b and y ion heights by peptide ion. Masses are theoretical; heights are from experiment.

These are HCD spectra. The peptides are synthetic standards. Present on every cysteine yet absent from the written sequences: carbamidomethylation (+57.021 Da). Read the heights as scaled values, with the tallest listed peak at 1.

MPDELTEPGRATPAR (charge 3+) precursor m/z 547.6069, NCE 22
> 175.119,0.03 y1+
> 229.101,0.09 b2+
> 344.127,0.04 b3+
> 413.238,0.32 y8++
> 473.170,0.08 b4+
> 477.759,0.07 y9++
> 515.294,0.02 y5+
> 528.283,0.42 y10++
> 563.763,0.01 b10++
> 584.825,0.30 y11++
> 586.254,0.06 b5+
> 649.347,0.20 y12++
> 687.302,0.01 b6+
> 706.860,0.57 y13++
> 733.851,0.02 b14++
> 755.386,1.00 y14++
> 816.344,0.04 b7+

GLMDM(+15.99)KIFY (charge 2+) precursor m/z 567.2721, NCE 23
> 171.113,0.24 b2+
> 182.081,0.83 y1+
> 302.153,0.08 b3+
> 329.150,0.70 y2+
> 403.201,0.07 b7++
> 417.180,0.03 b4+
> 476.735,0.24 b8++
> 482.219,0.92 y7++
> 538.761,0.05 y8++
> 564.216,0.03 b5+
> 570.329,0.06 y4+
> 692.311,0.09 b6+
> 717.364,0.14 y5+
> 805.395,1.00 b7+
> 832.391,0.55 y6+
> 952.463,0.88 b8+
> 963.431,0.55 y7+

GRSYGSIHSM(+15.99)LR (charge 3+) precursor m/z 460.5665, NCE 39
> 175.119,0.41 y1+
> 214.130,0.09 b2+
> 261.127,0.01 b5++
> 288.203,0.16 y2+
> 301.162,0.07 b3+
> 304.643,0.02 b6++
> 330.168,0.19 y5++
> 386.710,0.01 y6++
> 429.714,0.10 b8++
> 435.238,0.05 y3+
> 464.225,0.14 b4+
> 473.230,0.06 b9++
> 521.247,0.24 b5+
> 522.270,0.40 y4+
> 546.748,0.01 b10++
> 608.279,1.00 b6+
> 659.329,0.13 y5+
> 721.363,0.53 b7+

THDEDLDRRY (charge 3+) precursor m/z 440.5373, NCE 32
> 182.081,0.04 y1+
> 239.114,0.24 b2+
> 247.645,0.50 y3++
> 305.159,0.03 y4++
> 338.182,0.04 y2+
> 354.141,0.04 b3+
> 361.701,0.54 y5++
> 419.214,0.09 y6++
> 483.183,0.02 b4+
> 483.736,0.32 y7++
> 494.283,0.04 y3+
> 541.249,1.00 y8++
> 598.210,0.06 b5+
> 609.779,0.12 y9++
> 722.394,0.01 y5+
> 826.321,0.01 b7+

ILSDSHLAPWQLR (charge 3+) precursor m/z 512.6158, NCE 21
> 175.119,0.01 y1+
> 227.175,0.14 b2+
> 288.203,0.01 y2+
> 314.207,0.01 b3+
> 327.166,0.01 b6++
> 350.200,0.05 y5++
> 383.708,0.01 b7++
> 385.719,0.01 y6++
> 416.262,0.01 y3+
> 419.227,0.03 b8++
> 429.234,0.01 b4+
> 442.261,0.01 y7++
> 467.753,0.01 b9++
> 510.791,0.01 y8++
> 554.307,0.04 y9++
> 602.341,0.01 y4+
> 611.820,0.02 y10++
> 624.822,0.01 b11++
> 653.325,0.01 b6+
> 655.336,1.00 y11++
> 699.394,0.09 y5+
> 711.878,0.28 y12++
> 766.409,0.01 b7+
> 770.431,0.03 y6+
> 837.446,0.02 b8+
> 883.515,0.01 y7+

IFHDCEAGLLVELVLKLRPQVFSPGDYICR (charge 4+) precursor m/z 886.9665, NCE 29
> 175.119,0.48 y1+
> 261.160,0.29 b2+
> 398.219,0.42 b3+
> 440.703,0.23 y7++
> 522.234,0.38 b9++
> 578.776,0.36 b10++
> 611.297,0.39 y4+
> 628.311,0.36 b11++
> 692.832,0.54 b12++
> 703.063,0.27 b18+++
> 721.070,0.40 y18+++
> 749.374,0.50 b13++
> 764.084,0.27 y19+++
> 797.107,0.33 y20+++
> 854.435,1.00 y14++
> 855.450,0.59 b15++
> 918.483,0.76 y15++
> 975.025,0.83 y16++
> 976.040,0.96 b17++
> 1024.559,0.96 y17++
> 1081.101,0.49 y18++
> 1095.569,0.38 y28+++
> 1145.622,0.49 y19++
> 1156.546,0.70 b10+

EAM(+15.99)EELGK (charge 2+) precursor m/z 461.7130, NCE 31
> 147.113,0.48 y1+
> 201.087,0.03 b2+
> 204.134,1.00 y2+
> 317.218,0.65 y3+
> 348.122,0.03 b3+
> 361.673,0.19 y6++
> 397.192,0.11 y7++
> 446.261,0.32 y4+
> 575.304,0.76 y5+
> 793.376,0.04 y7+

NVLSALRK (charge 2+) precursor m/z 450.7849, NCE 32
> 147.113,0.01 y1+
> 214.119,0.35 b2+
> 287.687,0.02 y5++
> 303.214,0.02 y2+
> 327.203,0.06 b3+
> 344.229,0.08 y6++
> 393.763,0.03 y7++
> 414.235,0.01 b4+
> 416.298,0.04 y3+
> 487.335,0.09 y4+
> 574.367,0.55 y5+
> 687.451,1.00 y6+
> 754.457,0.01 b7+
> 786.520,0.02 y7+

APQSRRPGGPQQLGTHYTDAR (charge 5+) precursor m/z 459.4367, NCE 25
> 169.097,0.02 b2+
> 175.119,0.02 y1+
> 246.156,0.59 y2+
> 303.167,0.02 b9+++
> 313.151,0.01 y5++
> 335.518,0.01 b10+++
> 348.699,0.01 b6++
> 361.183,0.02 y3+
> 378.204,0.27 b11+++
> 381.680,0.22 y6++
> 420.890,0.08 b12+++
> 432.204,0.08 y7++
> 454.246,0.75 b9++
> 458.585,0.01 b13+++
> 460.715,1.00 y8++
> 462.231,0.16 y4+
> 502.773,0.05 b10++
> 517.257,0.72 y9++
> 566.802,0.97 b11++
> 581.286,0.15 y10++
> 625.294,0.22 y5+
> 630.831,0.49 b12++
> 762.353,0.05 y6+
> 920.422,0.03 y8+

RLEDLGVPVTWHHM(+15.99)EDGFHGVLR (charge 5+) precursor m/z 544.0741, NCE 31
> 175.119,0.10 y1+
> 288.203,0.03 y2+
> 291.180,0.15 y5++
> 314.177,0.02 b5++
> 364.714,0.02 y6++
> 387.271,0.01 y3+
> 393.224,0.13 y7++
> 399.235,0.02 b3+
> 438.540,0.01 y11+++
> 444.293,0.20 y4+
> 450.738,0.02 y8++
> 484.226,0.14 y12+++
> 514.262,0.32 b4+
> 515.259,0.09 y9++
> 546.253,0.03 y13+++
> 579.935,0.13 y14+++
> 581.352,0.11 y5+
> 588.777,0.05 y10++
> 612.958,0.08 y15+++
> 627.346,0.06 b5+
> 645.309,0.25 y16+++
> 678.332,0.02 y17+++
> 684.367,1.00 b6+
> 725.836,0.08 y12++
> 728.420,0.07 y6+
> 783.436,0.22 b7+
> 785.442,0.10 y7+
> 810.387,0.02 b21+++
> 816.390,0.01 y21+++
> 818.875,0.03 y13++
> 869.399,0.13 y14++
> 900.469,0.04 y8+
> 918.934,0.03 y15++
> 1029.511,0.06 y9+

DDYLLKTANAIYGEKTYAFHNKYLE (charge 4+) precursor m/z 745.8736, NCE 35
> 148.060,0.69 y1+
> 231.061,0.40 b2+
> 261.145,0.34 y2+
> 394.124,1.00 b3+
> 402.206,0.19 y6++
> 424.208,0.06 y3+
> 425.221,0.03 b7++
> 460.740,0.01 b8++
> 475.740,0.04 y7++
> 507.209,0.42 b4+
> 514.924,0.01 y12+++
> 517.761,0.06 b9++
> 533.932,0.05 y13+++
> 552.303,0.11 y4+
> 553.280,0.13 b10++
> 588.286,0.15 y14+++
> 592.790,0.02 y9++
> 620.293,0.16 b5+
> 625.981,0.03 y15+++
> 643.314,0.04 y10++
> 649.660,0.02 y16+++
> 666.346,0.14 y5+
> 691.354,0.02 b12++
> 707.362,0.09 y11++
> 748.388,0.02 b6+
> 771.883,0.04 y12++
> 772.383,0.04 b20+++
> 787.734,0.06 y20+++
> 800.394,0.23 y13++
> 803.405,0.17 y6+
> 825.429,0.05 y21+++
> 849.435,0.05 b7+
> 863.123,0.02 y22+++
> 881.925,0.39 y14++
> 907.450,0.05 b23+++
> 917.478,0.02 y23+++
> 920.472,0.06 b8+
> 938.467,0.07 y15++
> 950.473,0.06 y7+
> 973.986,0.03 y16++
> 1021.510,0.05 y8+
> 1031.007,0.03 y17++
> 1034.515,0.10 b9+
> 1089.541,0.02 b19++
> 1105.552,0.14 b10+
> 1117.050,0.06 y19++
> 1184.573,0.04 y9+
> 1218.636,0.02 b11+